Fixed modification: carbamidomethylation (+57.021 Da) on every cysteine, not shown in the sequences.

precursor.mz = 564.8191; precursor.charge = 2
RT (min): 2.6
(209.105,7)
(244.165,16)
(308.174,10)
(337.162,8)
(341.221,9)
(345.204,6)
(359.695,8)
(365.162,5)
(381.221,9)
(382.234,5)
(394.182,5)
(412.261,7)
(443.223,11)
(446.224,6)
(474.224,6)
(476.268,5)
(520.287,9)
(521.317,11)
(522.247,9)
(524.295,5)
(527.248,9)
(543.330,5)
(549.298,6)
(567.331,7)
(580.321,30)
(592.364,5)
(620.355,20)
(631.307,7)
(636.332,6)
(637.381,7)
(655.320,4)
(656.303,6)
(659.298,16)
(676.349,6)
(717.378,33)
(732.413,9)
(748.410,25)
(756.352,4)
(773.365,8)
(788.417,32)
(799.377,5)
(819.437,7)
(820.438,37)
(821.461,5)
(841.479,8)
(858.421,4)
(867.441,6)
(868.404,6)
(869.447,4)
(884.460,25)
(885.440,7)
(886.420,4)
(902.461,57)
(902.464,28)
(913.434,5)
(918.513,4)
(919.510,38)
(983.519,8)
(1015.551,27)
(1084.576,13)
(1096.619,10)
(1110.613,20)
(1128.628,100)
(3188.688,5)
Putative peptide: LINAHAQHPK (prob. 0.50); else IINAHAQHPK (prob. 0.50)
Fragment assignments for the leading candidate:
244.17  y2
337.16  int(HAQ)
341.22  b3
381.22  y3
394.18  int(NAHA)
412.26  b4
443.22  y8-NH3^2+
474.22  int(HAQH)
580.32  y5
620.36  b6
717.38  y6
748.41  b7
788.42  y7
885.44  y8-NH3
902.46  y8
1015.55  y9
1128.63  parent

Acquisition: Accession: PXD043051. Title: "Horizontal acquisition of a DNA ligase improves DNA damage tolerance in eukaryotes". The sample was sourced from Adineta vaga. Sample details: material: whole animal soluble protein extract. The digesting enzyme was trypsin. Instrument of acquisition: timsTOF Pro.